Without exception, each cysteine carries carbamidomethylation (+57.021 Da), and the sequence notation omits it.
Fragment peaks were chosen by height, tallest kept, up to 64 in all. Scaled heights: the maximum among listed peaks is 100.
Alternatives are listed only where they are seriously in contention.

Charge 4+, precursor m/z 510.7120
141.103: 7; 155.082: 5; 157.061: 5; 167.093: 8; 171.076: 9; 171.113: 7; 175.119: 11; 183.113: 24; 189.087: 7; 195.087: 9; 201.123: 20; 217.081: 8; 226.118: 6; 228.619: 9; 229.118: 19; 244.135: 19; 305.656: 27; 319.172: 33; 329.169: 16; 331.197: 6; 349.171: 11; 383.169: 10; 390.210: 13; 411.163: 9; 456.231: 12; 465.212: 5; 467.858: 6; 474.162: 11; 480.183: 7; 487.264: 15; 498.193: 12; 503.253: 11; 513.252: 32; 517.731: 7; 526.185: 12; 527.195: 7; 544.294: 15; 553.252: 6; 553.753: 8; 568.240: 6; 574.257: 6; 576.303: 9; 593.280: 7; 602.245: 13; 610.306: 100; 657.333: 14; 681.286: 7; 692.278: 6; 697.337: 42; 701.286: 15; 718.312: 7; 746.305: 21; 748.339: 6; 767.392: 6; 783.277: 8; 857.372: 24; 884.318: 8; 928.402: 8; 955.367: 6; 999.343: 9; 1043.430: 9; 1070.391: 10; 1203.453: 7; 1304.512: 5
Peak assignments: 155.082 is int(PG); 167.093 is int(GH-CO); 175.119 is y1; 189.087 is int(DT-CO); 195.087 is int(GH); 201.123 is a2; 217.081 is int(DT); 228.619 is y4++; 229.118 is b2; 305.656 is y6++; 319.172 is y3; 349.171 is y7++; 411.163 is int(TDGH); 456.231 is y4; 467.858 is y13+++; 474.162 is int(PTCD); 513.252 is y5; 593.280 is y6-NH3; 610.306 is y6; 692.278 is y13-H2O++; 697.337 is y7; 701.286 is y13++; 718.312 is b7-H2O; 857.372 is y8; 928.402 is y9; 955.367 is y18-NH3++; 1043.430 is y10; 1203.453 is y11; 1304.512 is y12
Ranking:
  LDTDGHPTCDACSPGHSGR	very high, 99%
Modified residues: only the fixed ones
Monoisotopic mass: 2038.8221 Da
Error: -1.6 ppm
Share of listed intensity explained: 57%
Bond coverage: 13 of 18
Observed mass: 2038.819 Da
Stretches of unproven order: L1-D2, T3-H6, S17-G18

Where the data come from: Organism of origin: Homo sapiens. Recorded for this sample: material: colon mucosa biopsy (sigmoid); clinical group: ulcerative colitis (non-inflamed tissue); method: nanoLC C18, Q Exactive Plus, positive DDA, label-free. Fragmentation: HCD.